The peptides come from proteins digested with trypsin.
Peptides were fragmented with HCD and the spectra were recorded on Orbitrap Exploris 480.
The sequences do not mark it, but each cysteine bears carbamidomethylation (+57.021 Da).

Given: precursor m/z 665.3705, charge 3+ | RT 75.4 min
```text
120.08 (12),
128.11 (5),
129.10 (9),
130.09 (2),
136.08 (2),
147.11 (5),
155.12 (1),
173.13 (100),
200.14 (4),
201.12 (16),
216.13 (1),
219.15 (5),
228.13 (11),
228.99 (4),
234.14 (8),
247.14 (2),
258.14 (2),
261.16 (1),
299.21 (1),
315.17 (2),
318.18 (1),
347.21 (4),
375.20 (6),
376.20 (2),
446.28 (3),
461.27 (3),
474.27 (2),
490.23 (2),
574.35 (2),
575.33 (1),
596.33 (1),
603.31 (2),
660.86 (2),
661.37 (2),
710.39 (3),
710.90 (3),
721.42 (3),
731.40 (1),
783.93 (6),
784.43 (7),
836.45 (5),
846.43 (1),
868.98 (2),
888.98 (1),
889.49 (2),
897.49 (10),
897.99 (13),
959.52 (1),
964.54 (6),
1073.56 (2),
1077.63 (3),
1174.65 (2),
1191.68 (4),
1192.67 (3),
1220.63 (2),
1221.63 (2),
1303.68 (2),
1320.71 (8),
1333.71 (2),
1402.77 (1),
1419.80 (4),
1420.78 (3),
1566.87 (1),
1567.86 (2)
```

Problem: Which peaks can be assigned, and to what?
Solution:
m/z 147.11: y1
m/z 234.14: y2
m/z 461.27: y4
m/z 574.35: y5
m/z 721.42: y6
m/z 836.45: y7
m/z 964.54: y8
m/z 1077.63: y9
m/z 1191.68: y10
m/z 596.33: y10++
m/z 1320.71: y11
m/z 660.86: y11++
m/z 1419.80: y12
m/z 710.39: y12++
m/z 1566.87: y13
m/z 783.93: y13++
m/z 868.98: y15++
m/z 897.49: y16++
m/z 201.12: b2
m/z 258.14: b3
m/z 315.17: b4
m/z 575.33: b6
m/z 129.10: y1-H2O
m/z 130.09: y1-NH3
m/z 216.13: y2-H2O
m/z 474.27: y8-NH3++
m/z 1174.65: y10-NH3
m/z 1303.68: y11-NH3
m/z 1402.77: y12-NH3
m/z 888.98: y16-NH3++
m/z 173.13: a2
m/z 200.14: NL-CO internal
m/z 219.15: FV-CO internal
m/z 228.13: NL internal
m/z 247.14: FV internal
m/z 261.16: IF internal
m/z 318.18: GIF internal
m/z 375.20: FLN internal
m/z 490.23: FVEN internal
m/z 120.08: F immonium
m/z 661.37: y11++ isotope
m/z 710.90: y12++ isotope
m/z 784.43: y13++ isotope
m/z 889.49: y16-NH3++ isotope
m/z 897.99: y16++ isotope

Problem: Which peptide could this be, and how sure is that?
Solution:
1. TVGGIFVENLKDFLNLSK	99%